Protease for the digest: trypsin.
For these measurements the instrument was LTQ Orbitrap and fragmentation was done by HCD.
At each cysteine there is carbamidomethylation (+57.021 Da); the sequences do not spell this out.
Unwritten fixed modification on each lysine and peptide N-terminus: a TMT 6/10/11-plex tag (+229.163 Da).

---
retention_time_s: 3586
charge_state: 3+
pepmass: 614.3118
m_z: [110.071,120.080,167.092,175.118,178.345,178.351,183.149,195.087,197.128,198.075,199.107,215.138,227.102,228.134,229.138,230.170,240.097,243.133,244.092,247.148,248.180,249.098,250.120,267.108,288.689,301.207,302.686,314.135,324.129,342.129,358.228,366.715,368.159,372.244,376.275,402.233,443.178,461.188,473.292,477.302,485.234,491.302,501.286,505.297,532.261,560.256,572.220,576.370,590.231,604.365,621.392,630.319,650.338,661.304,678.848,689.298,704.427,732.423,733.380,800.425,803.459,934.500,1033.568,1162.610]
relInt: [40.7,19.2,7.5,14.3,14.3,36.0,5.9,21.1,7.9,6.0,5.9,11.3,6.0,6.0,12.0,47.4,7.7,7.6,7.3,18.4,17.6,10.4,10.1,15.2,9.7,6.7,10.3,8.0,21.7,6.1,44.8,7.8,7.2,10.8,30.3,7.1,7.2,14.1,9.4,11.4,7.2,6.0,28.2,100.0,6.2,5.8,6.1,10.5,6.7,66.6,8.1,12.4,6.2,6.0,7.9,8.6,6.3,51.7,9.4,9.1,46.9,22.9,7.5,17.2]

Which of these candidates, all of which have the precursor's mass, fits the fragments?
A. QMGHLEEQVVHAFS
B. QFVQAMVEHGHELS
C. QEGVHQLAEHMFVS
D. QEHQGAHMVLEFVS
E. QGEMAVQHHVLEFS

QFVQAMVEHGHELS, choice B. In terms of matched b and y ions, the counts are 1 for A, 11 for B, 1 for C, 1 for D and 1 for E.

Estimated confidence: 0.99
Marked peaks:
y4	485.234
b1	358.228
b2	505.297
b3	604.365
b4	732.423
b5	803.459
b6	934.500
b7	1033.568
b8	1162.610
b9(2+)	650.338
b10(2+)	678.848
y6-H2O	661.304
a2	477.302
a3	576.370
a4	704.427
HG-CO internal	167.092
HG internal	195.087
EL-CO internal	215.138
VQ internal	228.134
EL internal	243.133
EH-H2O internal	249.098
EH internal	267.108
EHG internal	324.129
EHGH internal	461.188
H immonium	110.071
F immonium	120.080
intact tag	230.170